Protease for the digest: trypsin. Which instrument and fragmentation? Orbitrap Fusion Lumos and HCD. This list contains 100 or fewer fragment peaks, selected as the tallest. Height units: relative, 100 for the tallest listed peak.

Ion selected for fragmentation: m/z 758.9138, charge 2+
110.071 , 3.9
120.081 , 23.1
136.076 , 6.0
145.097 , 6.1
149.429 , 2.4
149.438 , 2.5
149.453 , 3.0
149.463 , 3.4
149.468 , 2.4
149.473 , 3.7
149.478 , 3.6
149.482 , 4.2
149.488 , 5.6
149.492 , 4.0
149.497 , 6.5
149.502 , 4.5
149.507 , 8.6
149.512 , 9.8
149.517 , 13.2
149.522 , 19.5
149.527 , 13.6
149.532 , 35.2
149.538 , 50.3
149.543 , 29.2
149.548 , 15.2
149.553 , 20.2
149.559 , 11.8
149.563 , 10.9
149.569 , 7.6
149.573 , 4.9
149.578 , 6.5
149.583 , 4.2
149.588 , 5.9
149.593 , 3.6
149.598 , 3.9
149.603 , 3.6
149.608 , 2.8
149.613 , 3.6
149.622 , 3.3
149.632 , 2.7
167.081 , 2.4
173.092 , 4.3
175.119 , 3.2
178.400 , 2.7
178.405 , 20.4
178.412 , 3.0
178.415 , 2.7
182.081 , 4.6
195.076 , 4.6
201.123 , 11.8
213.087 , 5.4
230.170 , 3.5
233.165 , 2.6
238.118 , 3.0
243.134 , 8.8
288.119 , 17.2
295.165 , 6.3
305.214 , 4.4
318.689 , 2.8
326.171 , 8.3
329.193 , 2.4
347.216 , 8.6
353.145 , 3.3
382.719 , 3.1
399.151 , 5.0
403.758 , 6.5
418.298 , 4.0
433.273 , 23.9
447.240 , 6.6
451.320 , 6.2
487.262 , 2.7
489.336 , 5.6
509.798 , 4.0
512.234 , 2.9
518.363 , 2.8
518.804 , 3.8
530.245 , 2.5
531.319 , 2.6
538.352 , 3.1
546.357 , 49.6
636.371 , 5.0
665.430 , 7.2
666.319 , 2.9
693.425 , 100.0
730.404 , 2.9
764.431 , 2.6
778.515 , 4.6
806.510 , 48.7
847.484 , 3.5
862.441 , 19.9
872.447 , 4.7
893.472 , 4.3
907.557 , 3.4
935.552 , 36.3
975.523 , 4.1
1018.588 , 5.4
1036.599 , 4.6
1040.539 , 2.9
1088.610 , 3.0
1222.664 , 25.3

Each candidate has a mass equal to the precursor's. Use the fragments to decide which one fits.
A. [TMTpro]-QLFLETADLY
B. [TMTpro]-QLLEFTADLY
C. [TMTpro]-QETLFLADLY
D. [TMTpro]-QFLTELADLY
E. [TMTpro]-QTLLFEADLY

A.

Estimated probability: 99%
What each peak is:
mz,ion
120.081,immonium F
136.076,immonium Y
182.081,y1+
288.119,TAD internal
295.165,y2+
305.214,tag ion
433.273,b1+
518.363,a2+
546.357,b2+
665.430,a3+
693.425,b3+
778.515,a4+
806.510,b4+
907.557,a5+
935.552,b5+
1018.588,b6-H2O+
1036.599,b6+
1222.664,b8+